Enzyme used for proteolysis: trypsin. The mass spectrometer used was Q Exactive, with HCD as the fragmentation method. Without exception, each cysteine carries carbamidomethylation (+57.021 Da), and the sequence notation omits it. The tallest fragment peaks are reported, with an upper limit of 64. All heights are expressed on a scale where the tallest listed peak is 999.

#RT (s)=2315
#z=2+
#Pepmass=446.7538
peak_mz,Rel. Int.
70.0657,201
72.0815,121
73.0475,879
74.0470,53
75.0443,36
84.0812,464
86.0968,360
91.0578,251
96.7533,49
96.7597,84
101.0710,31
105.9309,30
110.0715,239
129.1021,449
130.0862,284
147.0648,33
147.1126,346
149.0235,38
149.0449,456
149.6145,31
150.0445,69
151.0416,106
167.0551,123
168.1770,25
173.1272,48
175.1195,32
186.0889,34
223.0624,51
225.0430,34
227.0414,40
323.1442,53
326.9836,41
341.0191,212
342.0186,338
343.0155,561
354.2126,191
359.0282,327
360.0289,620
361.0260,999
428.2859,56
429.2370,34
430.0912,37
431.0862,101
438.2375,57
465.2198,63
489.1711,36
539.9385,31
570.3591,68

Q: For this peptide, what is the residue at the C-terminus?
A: Lysine (K)

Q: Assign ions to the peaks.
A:
y1 +K	147.1126
y4 +PAL	428.2859
y6 +AA	570.3591
y7^2 +H	354.2126
b2 +AN	186.0889
b3 +H	323.1442
b5 +AA	465.2198
y1-H2O	129.1021
y1-NH3	130.0862
p-NH3^2	438.2375
Imm-P	70.0657
Imm-K-NH3	84.0812
Imm-L/I	86.0968
Imm-H	110.0715

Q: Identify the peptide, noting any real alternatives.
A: ANHAAPALK - 95%

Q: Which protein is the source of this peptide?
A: SCP domain-containing protein (TRIADDRAFT_51643, B3RKD7, Trichoplax adhaerens), residues 32 to 40.

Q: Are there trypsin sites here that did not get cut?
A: There are none.